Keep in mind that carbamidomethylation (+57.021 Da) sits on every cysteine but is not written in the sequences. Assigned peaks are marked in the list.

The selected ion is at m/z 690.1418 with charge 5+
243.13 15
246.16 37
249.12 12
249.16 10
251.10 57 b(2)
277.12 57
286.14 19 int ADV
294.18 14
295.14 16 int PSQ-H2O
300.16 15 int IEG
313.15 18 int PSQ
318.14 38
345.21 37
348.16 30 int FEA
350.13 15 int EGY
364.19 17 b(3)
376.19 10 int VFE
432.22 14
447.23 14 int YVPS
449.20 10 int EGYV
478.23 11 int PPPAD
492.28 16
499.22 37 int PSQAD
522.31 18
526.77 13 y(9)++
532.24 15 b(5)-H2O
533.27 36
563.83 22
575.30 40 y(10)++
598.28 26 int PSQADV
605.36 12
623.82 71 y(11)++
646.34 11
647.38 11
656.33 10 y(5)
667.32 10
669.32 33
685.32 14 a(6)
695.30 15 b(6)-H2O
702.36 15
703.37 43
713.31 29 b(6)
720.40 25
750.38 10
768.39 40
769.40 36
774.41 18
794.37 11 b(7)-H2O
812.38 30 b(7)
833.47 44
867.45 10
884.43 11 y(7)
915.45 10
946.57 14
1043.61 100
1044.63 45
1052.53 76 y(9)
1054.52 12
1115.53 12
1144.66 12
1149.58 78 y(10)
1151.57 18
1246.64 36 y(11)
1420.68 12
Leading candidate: SYIEGYVPSQADVAVFEAVSSPPPADLCHALR picked at isotope +1
Probability correct: 0.90
Modified residues: only the fixed ones | Intensity explained: 46% | Bond coverage: 9 of 31 | Protein match: Elongation factor 1-beta (EEF1B2, P24534) | Taxon: Homo sapiens | Precursor neutral mass: 3445.673 Da (M+1 peak) | Residues whose order the peaks leave open: S1-Y2, E4-Y6, P8-S21, P24-A25, D26-L27, C28-R32

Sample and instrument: Source species: Homo sapiens. Sample details: material: cell line; strain: OVCAR5. Proteins were digested with trypsin. The method of fragmentation was HCD.